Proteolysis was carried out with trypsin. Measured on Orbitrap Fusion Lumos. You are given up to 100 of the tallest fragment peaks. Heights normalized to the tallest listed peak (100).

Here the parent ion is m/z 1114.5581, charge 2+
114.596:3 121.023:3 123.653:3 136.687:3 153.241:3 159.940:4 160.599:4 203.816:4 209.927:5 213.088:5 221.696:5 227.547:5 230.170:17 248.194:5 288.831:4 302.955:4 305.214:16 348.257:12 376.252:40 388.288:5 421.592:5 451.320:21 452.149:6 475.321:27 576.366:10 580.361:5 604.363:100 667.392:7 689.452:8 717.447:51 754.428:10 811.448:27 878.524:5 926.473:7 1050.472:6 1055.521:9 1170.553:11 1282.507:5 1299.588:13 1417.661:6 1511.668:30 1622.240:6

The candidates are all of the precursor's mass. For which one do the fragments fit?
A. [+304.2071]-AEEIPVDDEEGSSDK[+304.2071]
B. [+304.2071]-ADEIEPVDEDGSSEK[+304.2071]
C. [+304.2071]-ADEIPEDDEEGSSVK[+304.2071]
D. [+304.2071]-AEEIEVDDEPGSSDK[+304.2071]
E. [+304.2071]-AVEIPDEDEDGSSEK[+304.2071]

The answer is [+304.2071]-AVEIPDEDEDGSSEK[+304.2071], option E. A count of matched b and y ions gives 5 for A, 10 for B, 2 for C, 2 for D and 15 for E.

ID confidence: 99%
Peak identities: 213.088 int(PD) | 305.214 cleaved tag | 348.257 a1 | 376.252 b1 | 451.320 y1 | 475.321 b2 | 576.366 a3 | 580.361 y2 | 604.363 b3 | 667.392 y3 | 689.452 a4 | 717.447 b4 | 754.428 y4 | 811.448 y5 | 926.473 y6 | 1055.521 y7 | 1170.553 y8 | 1299.588 y9 | 1417.661 b10 | 1511.668 y11